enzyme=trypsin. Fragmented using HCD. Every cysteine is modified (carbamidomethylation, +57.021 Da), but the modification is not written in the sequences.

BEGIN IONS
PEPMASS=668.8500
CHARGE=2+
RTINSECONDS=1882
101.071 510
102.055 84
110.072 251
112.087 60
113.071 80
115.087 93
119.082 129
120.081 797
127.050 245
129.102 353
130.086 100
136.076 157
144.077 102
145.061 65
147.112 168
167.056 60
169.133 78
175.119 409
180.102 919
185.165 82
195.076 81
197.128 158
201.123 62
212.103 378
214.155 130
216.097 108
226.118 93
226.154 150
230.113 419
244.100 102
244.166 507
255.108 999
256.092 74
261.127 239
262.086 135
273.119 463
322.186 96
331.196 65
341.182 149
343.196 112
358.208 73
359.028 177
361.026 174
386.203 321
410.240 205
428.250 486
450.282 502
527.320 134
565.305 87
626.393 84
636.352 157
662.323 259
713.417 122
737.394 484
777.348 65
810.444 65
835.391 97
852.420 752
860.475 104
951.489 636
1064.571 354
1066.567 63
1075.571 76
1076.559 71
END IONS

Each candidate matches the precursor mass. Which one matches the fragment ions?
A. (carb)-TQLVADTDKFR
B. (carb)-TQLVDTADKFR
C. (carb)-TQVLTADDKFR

Answer: B
Matched ions (b and y): 10 for A, 12 for B and 8 for C.

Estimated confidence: 0.99
Annotated peaks: 101.071 is imm(Q), 112.087 is imm(R-NH3), 120.081 is imm(F), 145.061 is b1, 175.119 is y1, 255.108 is b2-H2O, 256.092 is b2-NH3, 273.119 is b2, 322.186 is y2, 358.208 is a3, 386.203 is b3, 450.282 is y3, 565.305 is y4, 636.352 is y5, 737.394 is y6, 835.391 is y7-NH3, 852.420 is y7, 951.489 is y8, 1064.571 is y9